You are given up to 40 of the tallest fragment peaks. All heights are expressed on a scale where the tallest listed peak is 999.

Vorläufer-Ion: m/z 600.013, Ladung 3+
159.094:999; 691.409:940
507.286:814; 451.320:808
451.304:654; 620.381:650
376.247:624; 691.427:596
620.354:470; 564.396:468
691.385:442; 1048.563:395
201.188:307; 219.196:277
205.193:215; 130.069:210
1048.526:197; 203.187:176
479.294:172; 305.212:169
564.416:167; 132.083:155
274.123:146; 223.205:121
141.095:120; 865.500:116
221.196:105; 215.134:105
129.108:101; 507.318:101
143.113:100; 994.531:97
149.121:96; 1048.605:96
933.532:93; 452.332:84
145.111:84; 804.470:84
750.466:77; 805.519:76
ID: (+304.21)-AMLAIEDWLK(+304.21)
Est. probability: 0.99
Molecular formula: C69[13C]14H136N18[15N]2O21S | Calculated mass: 1797.0320 Da | Protein match: EH domain binding protein 1 like 1 (EHBP1L1, A0ABI8ALH6) | Location: 1394-1403 | Protein's organism: Felis catus | Neutral mass: 1797.017 Da | Stretches of unproven order: none
Fragment matches:
159.094:999 "immonium W"; 691.409:940 "b4"
507.286:814 "b2"; 451.320:808 "y1"
451.304:654 "?"; 620.381:650 "b3"
376.247:624 "b1"; 691.427:596 "?"
620.354:470 "?"; 564.396:468 "y2"
691.385:442 "?"; 1048.563:395 "b7"
201.188:307 "?"; 219.196:277 "?"
205.193:215 "?"; 130.069:210 "?"
1048.526:197 "?"; 203.187:176 "?"
479.294:172 "a2"; 305.212:169 "intact tag"
564.416:167 "?"; 132.083:155 "?"
274.123:146 "?"; 223.205:121 "?"
141.095:120 "?"; 865.500:116 "y4"
221.196:105 "?"; 215.134:105 "?"
129.108:101 "?"; 507.318:101 "?"
143.113:100 "?"; 994.531:97 "y5"
149.121:96 "?"; 1048.605:96 "?"
933.532:93 "b6"; 452.332:84 "?"
145.111:84 "?"; 804.470:84 "?"
750.466:77 "y3"; 805.519:76 "?"

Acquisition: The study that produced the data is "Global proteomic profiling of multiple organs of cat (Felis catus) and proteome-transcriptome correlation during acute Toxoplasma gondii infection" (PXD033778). Sample: Felis catus. Sample conditions: time: 7 days post-infection. For digestion, trypsin was used. For these measurements the instrument was TripleTOF 5600.